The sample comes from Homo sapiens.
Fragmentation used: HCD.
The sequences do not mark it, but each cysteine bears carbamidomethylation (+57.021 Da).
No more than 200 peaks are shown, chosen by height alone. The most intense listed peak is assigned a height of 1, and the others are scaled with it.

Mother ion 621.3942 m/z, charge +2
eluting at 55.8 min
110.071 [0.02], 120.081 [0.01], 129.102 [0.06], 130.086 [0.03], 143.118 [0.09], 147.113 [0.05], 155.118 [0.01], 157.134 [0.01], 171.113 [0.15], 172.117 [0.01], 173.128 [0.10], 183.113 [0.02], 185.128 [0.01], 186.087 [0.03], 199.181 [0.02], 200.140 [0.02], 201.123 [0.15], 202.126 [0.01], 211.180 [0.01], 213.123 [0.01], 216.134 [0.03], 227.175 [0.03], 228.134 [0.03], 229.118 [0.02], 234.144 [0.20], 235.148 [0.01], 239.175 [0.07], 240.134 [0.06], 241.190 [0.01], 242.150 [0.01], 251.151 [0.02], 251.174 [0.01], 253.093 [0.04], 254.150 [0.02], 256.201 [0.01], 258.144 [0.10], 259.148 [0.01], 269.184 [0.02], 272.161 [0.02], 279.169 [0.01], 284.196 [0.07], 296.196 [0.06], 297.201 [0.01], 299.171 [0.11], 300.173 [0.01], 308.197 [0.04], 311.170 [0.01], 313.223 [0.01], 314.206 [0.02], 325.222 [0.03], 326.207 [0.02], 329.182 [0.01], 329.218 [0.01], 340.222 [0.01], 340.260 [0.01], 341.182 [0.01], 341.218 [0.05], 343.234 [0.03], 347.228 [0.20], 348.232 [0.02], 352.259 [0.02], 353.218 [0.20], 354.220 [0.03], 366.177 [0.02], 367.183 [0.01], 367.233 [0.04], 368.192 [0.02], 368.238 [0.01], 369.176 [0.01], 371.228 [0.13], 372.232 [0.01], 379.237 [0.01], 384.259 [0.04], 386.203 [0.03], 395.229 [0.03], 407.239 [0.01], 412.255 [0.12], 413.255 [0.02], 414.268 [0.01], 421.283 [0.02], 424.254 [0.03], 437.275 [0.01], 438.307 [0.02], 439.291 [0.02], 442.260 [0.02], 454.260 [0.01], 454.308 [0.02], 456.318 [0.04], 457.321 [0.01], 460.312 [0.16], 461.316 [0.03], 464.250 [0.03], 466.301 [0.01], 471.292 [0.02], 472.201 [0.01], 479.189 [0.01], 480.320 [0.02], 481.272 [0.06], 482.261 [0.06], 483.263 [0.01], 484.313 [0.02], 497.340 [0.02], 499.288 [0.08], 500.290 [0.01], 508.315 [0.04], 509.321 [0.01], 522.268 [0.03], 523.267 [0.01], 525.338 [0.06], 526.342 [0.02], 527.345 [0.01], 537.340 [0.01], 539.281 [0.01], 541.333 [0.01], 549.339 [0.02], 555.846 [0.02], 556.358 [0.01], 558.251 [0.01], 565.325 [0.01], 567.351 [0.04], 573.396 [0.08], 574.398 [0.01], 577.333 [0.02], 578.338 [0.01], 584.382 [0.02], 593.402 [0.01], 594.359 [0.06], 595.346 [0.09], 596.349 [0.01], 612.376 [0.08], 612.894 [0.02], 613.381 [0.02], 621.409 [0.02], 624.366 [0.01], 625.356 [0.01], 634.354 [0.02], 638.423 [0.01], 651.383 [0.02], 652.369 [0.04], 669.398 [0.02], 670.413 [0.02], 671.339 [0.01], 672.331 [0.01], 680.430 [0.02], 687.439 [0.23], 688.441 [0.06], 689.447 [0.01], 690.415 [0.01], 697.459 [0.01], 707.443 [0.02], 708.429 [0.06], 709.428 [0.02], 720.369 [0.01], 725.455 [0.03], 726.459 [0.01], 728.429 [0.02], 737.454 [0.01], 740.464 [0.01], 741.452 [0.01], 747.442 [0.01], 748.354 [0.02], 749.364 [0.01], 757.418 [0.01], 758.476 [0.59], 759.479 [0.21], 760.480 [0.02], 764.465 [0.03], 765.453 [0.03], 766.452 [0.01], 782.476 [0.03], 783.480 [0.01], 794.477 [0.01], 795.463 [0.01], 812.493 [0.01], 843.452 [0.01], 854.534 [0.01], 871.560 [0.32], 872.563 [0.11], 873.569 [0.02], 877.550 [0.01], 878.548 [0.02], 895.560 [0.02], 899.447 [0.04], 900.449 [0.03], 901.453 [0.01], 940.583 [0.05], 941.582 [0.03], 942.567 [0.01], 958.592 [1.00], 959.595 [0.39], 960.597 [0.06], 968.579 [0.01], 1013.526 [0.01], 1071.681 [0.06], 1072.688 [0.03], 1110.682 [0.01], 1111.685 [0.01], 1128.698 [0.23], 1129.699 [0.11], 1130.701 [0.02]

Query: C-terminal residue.
Lysine, written K.

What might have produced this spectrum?
LGISLANLLLSK
Confidence: firm, 99%
Not ruled out: none in contention

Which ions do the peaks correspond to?
- y9, 958.592
- y7, 758.476
- y9 isotope, 959.595
- y8, 871.560
- y6, 687.439
- y11, 1128.698
- y7 isotope, 759.479
- y3, 347.228
- y2, 234.144
- b4-H2O, 353.218
- y4, 460.312
- b2, 171.113
- int IS, 201.123
- b4, 371.228
- int LANL, 412.255
- y8 isotope, 872.563
- int LAN, 299.171
- y11 isotope, 1129.699
- int IS-CO, 173.128
- int GIS, 258.144
- a2, 143.118
- y5, 573.396
- b3, 284.196
- y6 isotope, 688.441
- y1-H2O, 129.102
- y9 2nd isotope, 960.597
- int ISL-H2O, 296.196
- int GIS-H2O, 240.134
- y10, 1071.681
- int NLL, 341.218
- y9-H2O, 940.583
- y1, 147.113
- b7-NH3, 652.369
- a5, 456.318
- a4, 343.234
- int SLAN, 386.203
- b8, 782.476
- y2-H2O, 216.134
- y4 isotope, 461.316
- b8-NH3, 765.453
- y1-NH3, 130.086
- y9-H2O isotope, 941.582
- int AN, 186.087
- y10 isotope, 1072.688
- int NL, 228.134
- b4-H2O isotope, 354.220
- b8-H2O, 764.465
- int LL, 227.175
- y11 2nd isotope, 1130.701
- y6-NH3, 670.413
- int ISL, 314.206
- y3 isotope, 348.232
- int SLA-H2O, 254.150
- int SLA, 272.161
- y7 2nd isotope, 760.480
- int IS-H2O, 183.113
- b9, 895.560
- b5, 484.313
- int NL-CO, 200.140
- int LANL isotope, 413.255
- int LL-CO, 199.181
- y11-H2O(2+), 555.846
- y8 2nd isotope, 873.569
- b7-H2O, 651.383
- b7, 669.398
- int LAN isotope, 300.173
- b4 isotope, 372.232
- y5 isotope, 574.398
- y7-NH3, 741.452
- int IS isotope, 202.126
- y6 2nd isotope, 689.447
- b9-H2O, 877.550
- b5-H2O, 466.301
- y3-H2O, 329.218
- y2 isotope, 235.148
- b8 isotope, 783.480
- b2 isotope, 172.117
- a5 isotope, 457.321
- int LLL, 340.260
- y11-H2O, 1110.682
- int ISL-H2O isotope, 297.201
- int LA, 185.128
- b6-H2O, 537.340
- a3, 256.201
- y7-H2O, 740.464
- int GIS isotope, 259.148
- int LA-CO, 157.134
- y8-NH3, 854.534
- b8-NH3 isotope, 766.452

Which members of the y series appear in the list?
y1, y2, y3, y4, y5, y6, y7, y8, y9, y10 and y11.

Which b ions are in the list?
b2, b3, b4, b5, b7, b8 and b9.

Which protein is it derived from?
Porphobilinogen deaminase (HMBS, P08397), residues 334 to 345.